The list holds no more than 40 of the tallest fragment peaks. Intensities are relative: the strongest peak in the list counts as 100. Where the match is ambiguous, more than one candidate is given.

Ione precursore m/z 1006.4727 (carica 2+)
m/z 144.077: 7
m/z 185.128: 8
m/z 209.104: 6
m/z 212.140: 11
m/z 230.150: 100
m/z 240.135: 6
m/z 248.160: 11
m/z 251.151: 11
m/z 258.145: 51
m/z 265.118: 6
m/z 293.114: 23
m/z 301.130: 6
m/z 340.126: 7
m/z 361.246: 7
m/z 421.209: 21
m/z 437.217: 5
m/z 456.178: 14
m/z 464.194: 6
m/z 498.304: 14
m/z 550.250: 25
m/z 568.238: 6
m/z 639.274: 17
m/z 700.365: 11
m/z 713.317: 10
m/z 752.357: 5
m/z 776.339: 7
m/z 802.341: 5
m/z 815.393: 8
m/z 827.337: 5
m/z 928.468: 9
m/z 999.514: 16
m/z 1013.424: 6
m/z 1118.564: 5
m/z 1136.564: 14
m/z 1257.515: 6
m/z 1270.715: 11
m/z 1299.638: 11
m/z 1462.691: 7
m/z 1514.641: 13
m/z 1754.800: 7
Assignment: (cam)-SIYEYYHALDSDHLTK - medium
Labelled peaks: 185.128 is int AL, 209.104 is int HA, 230.150 is a2, 240.135 is b2-H2O, 248.160 is y2, 251.151 is int HL, 258.145 is b2, 265.118 is int YE-CO, 293.114 is int YE, 301.130 is int YH, 340.126 is int SDH, 361.246 is y3, 421.209 is b3, 437.217 is int HALD, 456.178 is int YEY, 464.194 is int YYH, 498.304 is y4, 550.250 is b4, 700.365 is y6, 713.317 is b5, 815.393 is y7, 928.468 is y8, 999.514 is y9, 1013.424 is b7, 1118.564 is y10-H2O, 1136.564 is y10, 1299.638 is y11, 1462.691 is y12, 1514.641 is b12, 1754.800 is y14

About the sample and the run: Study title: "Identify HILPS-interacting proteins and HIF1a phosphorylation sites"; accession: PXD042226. The origin of the sample is Homo sapiens. Experimental condition: material: in vitro kinase reaction (recombinant GST-HIF1a); treatment: kinase: PLK1 K82R (kinase-dead control). Proteins were proteolysed with trypsin. Data were collected with HCD fragmentation on Q Exactive.